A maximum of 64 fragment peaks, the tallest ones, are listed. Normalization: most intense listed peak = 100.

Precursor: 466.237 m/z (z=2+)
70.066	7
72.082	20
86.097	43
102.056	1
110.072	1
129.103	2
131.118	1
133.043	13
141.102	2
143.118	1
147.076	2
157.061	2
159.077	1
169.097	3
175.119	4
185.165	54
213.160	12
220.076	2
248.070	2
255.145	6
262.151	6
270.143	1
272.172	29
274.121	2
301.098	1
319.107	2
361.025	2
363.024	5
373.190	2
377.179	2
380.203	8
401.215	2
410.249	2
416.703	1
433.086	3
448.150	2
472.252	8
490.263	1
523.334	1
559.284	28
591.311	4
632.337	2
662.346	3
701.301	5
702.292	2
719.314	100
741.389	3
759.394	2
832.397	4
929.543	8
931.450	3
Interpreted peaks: 175.119 (y1 +R) | 272.172 (y2 +P) | 401.215 (y3 +E) | 472.252 (y4 +A) | 559.284 (y5 +S) | 719.314 (y6 +C(cam)) | 832.397 (y7 +I) | 416.703 (y7(2+)) | 213.160 (b2 +VI) | 373.190 (b3 +C(cam)) | 255.145 (y2-17) | 701.301 (y6-18) | 702.292 (y6-17) | 185.165 (a2) | 159.077 (SA internal) | 220.076 (C(cam)S-28 internal) | 248.070 (C(cam)S internal) | 274.121 (IC(cam) internal) | 301.098 (C(cam)SA-18 internal) | 319.107 (C(cam)SA internal) | 448.150 (C(cam)SAE internal) | 70.066 (immonium P) | 72.082 (immonium V) | 86.097 (immonium L/I) | 102.056 (immonium E) | 133.043 (immonium C(cam))
Peptide call: VIC(cam)SAEPR (very high, 99%)
Molecular formula: C38H66N12O13S; Explained intensity: 83%; Backbone bonds with an ion: 7 of 7; From protein: Large ribosomal subunit protein bL36A (rpmJ, Q9HWF6); Precursor neutral mass: 930.459 Da; Residues whose order the peaks leave open: none

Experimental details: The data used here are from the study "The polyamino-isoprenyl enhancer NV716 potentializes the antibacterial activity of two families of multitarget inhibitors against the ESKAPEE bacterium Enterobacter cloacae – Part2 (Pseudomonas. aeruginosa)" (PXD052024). The analysed material came from Pseudomonas aeruginosa BWHPSA046. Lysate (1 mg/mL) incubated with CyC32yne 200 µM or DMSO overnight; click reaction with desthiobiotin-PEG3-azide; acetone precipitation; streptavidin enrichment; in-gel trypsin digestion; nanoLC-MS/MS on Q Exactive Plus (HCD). Sample conditions: strain: PAO1; material: total cell lysate; extract: streptavidin enrichment of desthiobiotin-clicked proteins. The protease here was trypsin. Measured on Q Exactive Plus. The peak lists were processed by MaxQuant, which moves fragments of known charge to their 1+ m/z.